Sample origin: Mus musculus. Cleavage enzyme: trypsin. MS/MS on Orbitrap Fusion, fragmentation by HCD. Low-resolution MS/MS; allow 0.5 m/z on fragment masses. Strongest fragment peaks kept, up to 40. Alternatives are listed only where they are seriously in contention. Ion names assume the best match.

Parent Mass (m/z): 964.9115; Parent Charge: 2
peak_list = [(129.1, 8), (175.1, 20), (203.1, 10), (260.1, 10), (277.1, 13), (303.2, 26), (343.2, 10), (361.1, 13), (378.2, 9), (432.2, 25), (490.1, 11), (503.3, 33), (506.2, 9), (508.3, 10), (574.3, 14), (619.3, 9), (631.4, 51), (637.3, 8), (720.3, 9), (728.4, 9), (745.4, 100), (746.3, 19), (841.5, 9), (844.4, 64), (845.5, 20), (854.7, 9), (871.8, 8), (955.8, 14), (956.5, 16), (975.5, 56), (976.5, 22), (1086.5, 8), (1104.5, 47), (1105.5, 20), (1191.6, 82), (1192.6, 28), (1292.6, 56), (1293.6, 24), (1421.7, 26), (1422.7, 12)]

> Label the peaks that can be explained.
175.1 is y1 or a2 | 203.1 is b2 | 260.1 is b3 | 303.2 is y2 | 343.2 is b4-H2O | 361.1 is b4 | 432.2 is y3 | 490.1 is b5-H2O | 503.3 is y4 | 508.3 is b5 | 574.3 is y5 | 619.3 is b6-H2O | 631.4 is y6 | 637.3 is b6 | 720.3 is b7-H2O | 728.4 is y7-NH3 | 745.4 is y7 | 746.3 is y7 M+1 | 844.4 is y8 | 845.5 is y8 M+1 | 955.8 is prec-H2O^2 | 975.5 is y9 | 976.5 is y9 M+1 | 1086.5 is y10-H2O | 1104.5 is y10 | 1105.5 is y10 M+1 | 1191.6 is y11 | 1192.6 is y11 M+1 | 1292.6 is y12 | 1293.6 is y12 M+1 | 1421.7 is y13 | 1422.7 is y13 M+1

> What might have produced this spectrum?
1) MAGTM[Oxidation]ETSEMVNGAAEQR | 0.99

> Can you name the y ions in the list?
y2, y3, y4, y5, y6, y7, y8, y9, y10, y11, y12 and y13.

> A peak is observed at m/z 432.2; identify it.
m/z 432.2 is assigned as y3, that is, the last 3 residues (EQR), charge 1+.

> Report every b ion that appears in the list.
b2, b3, b4, b5 and b6.